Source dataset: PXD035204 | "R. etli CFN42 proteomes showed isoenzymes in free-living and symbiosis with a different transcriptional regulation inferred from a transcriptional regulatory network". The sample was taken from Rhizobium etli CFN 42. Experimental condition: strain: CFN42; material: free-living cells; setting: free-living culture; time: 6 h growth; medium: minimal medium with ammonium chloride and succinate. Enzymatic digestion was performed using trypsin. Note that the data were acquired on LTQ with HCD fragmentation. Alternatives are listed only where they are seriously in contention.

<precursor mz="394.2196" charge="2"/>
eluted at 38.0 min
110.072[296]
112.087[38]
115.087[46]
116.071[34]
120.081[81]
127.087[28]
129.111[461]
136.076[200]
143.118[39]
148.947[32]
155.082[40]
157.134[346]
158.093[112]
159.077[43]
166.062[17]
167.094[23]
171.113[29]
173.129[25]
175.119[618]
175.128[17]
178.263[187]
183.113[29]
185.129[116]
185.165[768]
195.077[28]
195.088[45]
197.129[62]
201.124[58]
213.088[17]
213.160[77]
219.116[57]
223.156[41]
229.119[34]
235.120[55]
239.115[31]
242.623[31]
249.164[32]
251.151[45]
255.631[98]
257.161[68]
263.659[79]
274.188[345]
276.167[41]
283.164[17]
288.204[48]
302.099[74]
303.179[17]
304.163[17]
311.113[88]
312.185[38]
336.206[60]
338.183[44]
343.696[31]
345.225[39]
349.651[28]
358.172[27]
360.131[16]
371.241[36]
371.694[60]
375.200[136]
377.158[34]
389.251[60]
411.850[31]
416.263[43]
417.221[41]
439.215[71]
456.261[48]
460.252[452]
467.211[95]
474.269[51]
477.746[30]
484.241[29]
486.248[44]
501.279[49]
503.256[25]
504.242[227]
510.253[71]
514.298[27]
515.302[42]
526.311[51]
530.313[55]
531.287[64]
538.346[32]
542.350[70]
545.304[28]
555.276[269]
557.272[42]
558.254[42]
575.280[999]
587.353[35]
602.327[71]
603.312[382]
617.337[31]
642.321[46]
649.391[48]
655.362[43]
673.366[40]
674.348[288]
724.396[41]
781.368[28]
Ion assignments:
175.12	y1
474.27	y4
603.31	y5
674.35	y6
185.13	b2
158.09	y1-NH3
456.26	y4-H2O
157.13	a2
112.09	immonium R-NH3
Match: LAEDLAR (toss-up, 45%) / LVDGEVR (long shot, 20%) / IAEELGR (long shot, 10%)
Different peptides fit this precursor.
Precursor neutral mass: 786.425 Da